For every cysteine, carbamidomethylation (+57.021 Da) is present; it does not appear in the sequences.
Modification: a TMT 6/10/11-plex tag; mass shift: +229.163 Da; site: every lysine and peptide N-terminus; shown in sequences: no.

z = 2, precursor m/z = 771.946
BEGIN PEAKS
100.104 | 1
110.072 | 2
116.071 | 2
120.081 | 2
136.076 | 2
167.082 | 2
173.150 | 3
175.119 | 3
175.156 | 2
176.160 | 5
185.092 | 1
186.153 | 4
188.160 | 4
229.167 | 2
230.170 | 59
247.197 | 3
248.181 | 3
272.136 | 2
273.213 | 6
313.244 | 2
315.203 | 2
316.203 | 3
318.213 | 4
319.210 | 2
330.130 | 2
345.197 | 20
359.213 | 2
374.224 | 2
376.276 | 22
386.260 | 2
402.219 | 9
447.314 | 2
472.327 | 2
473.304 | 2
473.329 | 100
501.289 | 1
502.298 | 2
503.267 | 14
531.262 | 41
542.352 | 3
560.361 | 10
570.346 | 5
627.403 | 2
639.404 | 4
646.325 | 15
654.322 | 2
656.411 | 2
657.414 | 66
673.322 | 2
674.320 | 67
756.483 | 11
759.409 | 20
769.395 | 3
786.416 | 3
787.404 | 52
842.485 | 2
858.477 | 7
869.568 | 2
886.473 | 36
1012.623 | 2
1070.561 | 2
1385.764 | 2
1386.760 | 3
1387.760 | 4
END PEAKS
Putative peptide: DGEE[Methyl]IVPSPK
Match confidence: probable
Molecular formula: C63[13C]8H117N13[15N]2O22
Calculated mass: 1541.8707 Da
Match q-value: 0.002
Protein match: Titin (Ttn, A2ASS6)
Location: 13486-13495
Neutral mass: 1541.877 Da
Interpreted peaks:
BEGIN PEAKS
100.104 | 1 <?>
110.072 | 2 <?>
116.071 | 2 <?>
120.081 | 2 <?>
136.076 | 2 <?>
167.082 | 2 <internal-PS-H2O>
173.150 | 3 <?>
175.119 | 3 <?>
175.156 | 2 <?>
176.160 | 5 <?>
185.092 | 1 <internal-PS>
186.153 | 4 <?>
188.160 | 4 <?>
229.167 | 2 <?>
230.170 | 59 <intact tag>
247.197 | 3 <?>
248.181 | 3 <?>
272.136 | 2 <?>
273.213 | 6 <?>
313.244 | 2 <?>
315.203 | 2 <?>
316.203 | 3 <?>
318.213 | 4 <?>
319.210 | 2 <?>
330.130 | 2 <internal-GEE[Methyl]>
345.197 | 20 <b1>
359.213 | 2 <?>
374.224 | 2 <a2>
376.276 | 22 <y1>
386.260 | 2 <?>
402.219 | 9 <b2>
447.314 | 2 <?>
472.327 | 2 <?>
473.304 | 2 <?>
473.329 | 100 <y2>
501.289 | 1 <?>
502.298 | 2 <?>
503.267 | 14 <a3>
531.262 | 41 <b3>
542.352 | 3 <y3-H2O>
560.361 | 10 <y3>
570.346 | 5 <?>
627.403 | 2 <?>
639.404 | 4 <y4-H2O>
646.325 | 15 <a4>
654.322 | 2 <?>
656.411 | 2 <?>
657.414 | 66 <y4>
673.322 | 2 <?>
674.320 | 67 <b4>
756.483 | 11 <y5>
759.409 | 20 <a5>
769.395 | 3 <b5-H2O>
786.416 | 3 <?>
787.404 | 52 <b5>
842.485 | 2 <?>
858.477 | 7 <a6>
869.568 | 2 <y6>
886.473 | 36 <b6>
1012.623 | 2 <y7>
1070.561 | 2 <b8>
1385.764 | 2 <?>
1386.760 | 3 <?>
1387.760 | 4 <?>
END PEAKS

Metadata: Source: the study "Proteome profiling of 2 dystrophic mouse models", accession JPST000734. The analysed material came from Mus musculus. Protein cleavage by trypsin. The peptide ions were fragmented by HCD; the mass spectrometer was Q Exactive.